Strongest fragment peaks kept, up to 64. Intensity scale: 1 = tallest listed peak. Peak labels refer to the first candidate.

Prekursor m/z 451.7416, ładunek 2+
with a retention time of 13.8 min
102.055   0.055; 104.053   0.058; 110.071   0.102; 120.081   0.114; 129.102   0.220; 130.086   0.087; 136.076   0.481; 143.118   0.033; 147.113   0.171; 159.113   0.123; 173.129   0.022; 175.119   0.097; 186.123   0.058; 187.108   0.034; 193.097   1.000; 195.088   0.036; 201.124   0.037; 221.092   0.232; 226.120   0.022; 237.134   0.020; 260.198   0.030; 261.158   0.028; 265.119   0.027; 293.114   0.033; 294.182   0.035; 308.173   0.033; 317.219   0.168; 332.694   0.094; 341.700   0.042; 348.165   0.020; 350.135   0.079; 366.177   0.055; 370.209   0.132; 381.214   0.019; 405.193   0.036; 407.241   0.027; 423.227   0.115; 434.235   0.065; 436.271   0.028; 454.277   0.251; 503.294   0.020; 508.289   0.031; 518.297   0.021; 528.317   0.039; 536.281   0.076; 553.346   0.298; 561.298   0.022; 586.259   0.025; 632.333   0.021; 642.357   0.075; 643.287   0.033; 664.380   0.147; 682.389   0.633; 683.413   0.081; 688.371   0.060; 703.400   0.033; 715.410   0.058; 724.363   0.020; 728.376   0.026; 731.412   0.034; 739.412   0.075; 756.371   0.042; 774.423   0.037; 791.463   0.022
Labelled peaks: [(102.06, "Imm-E"), (110.07, "Imm-H"), (129.10, "y1-H2O"), (130.09, "y1-NH3"), (136.08, "Imm-Y"), (147.11, "y1"), (193.10, "a2"), (195.09, "internal HG"), (221.09, "b2"), (237.13, "internal VH"), (260.20, "y2"), (265.12, "internal YE-CO"), (293.11, "internal YE"), (308.17, "internal HGL"), (317.22, "y3"), (332.69, "y6-H2O^2"), (341.70, "y6^2"), (348.17, "internal EVH-H2O"), (350.14, "b3"), (366.18, "internal EVH"), (407.24, "internal VHGL"), (423.23, "y7^2"), (454.28, "y4"), (553.35, "y5"), (586.26, "b5"), (643.29, "b6"), (664.38, "y6-H2O"), (682.39, "y6"), (728.38, "a7"), (756.37, "b7")]
Ranked matches:
1. GYEVHGLK (prob. 0.95)
2. GYEVHGIK (prob. 0.05)
The I/L forms fit the peaks equally well.
Molecular formula: C41H63N11O12
Theoretical neutral mass: 901.4658 Da
Error: +3.2 ppm
Intensity explained: 73%
Bond coverage: 7 of 7
Residues whose order the peaks leave open: none

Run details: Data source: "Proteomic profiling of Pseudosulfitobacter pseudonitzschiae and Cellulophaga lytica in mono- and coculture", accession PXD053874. Species listed for the study: Cellulophaga lytica and Pseudosulfitobacter pseudonitzschiae. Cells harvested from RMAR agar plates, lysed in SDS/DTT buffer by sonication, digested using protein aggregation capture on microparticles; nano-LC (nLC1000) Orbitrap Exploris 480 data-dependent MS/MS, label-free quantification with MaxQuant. Sample conditions: material: cells from agar colonies; medium: RMAR agar (1.2% agar). Proteins were proteolysed with trypsin. Tandem mass spectra were obtained on Orbitrap Exploris 480 by means of HCD fragmentation.